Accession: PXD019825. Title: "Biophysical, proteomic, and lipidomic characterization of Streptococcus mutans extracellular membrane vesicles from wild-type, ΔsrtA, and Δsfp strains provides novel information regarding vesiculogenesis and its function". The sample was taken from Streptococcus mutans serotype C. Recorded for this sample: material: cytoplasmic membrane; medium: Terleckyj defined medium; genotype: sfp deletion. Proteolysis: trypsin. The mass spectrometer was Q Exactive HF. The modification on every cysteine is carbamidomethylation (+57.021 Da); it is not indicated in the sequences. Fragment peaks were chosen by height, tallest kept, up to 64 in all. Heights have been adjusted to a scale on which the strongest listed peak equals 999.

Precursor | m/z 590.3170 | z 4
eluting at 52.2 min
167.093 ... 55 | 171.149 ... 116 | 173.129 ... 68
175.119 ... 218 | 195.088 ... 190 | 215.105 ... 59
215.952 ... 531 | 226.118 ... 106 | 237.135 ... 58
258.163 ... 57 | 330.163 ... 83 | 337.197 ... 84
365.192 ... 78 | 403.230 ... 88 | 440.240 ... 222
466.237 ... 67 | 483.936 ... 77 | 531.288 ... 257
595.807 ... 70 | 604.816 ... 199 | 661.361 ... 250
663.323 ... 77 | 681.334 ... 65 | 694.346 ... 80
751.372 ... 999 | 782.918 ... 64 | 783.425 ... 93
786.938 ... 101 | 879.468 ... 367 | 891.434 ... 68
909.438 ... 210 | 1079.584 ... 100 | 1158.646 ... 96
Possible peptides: {"GLGHTGGTLDKLESIKGYQVER": 0.99}
Calculated mass: 2357.2339 Da
Precursor error: +2.1 ppm
Protein match: Pyrimidine-nucleoside phosphorylase (IGS65_002650, A0AAX1K3S3)
Neutral mass: 2357.239 Da
What each peak is: 751.372: y6, 879.468: y7, 531.288: y4, 661.361: y11^2+, 440.240: y7^2+, 175.119: y1, 909.438: b10, 604.816: y10^2+, 195.088: GH internal, 1079.584: y9, 783.425: y13^2+ isotope, 403.230: y3, 337.197: a4, 330.163: TLD internal, 694.346: y5, 365.192: b4, 483.936: y12^3+, 663.323: b8-H2O, 595.807: y10-H2O^2+, 891.434: b10-H2O, 466.237: b5, 681.334: b8, 782.918: y13^2+, 167.093: GH-CO internal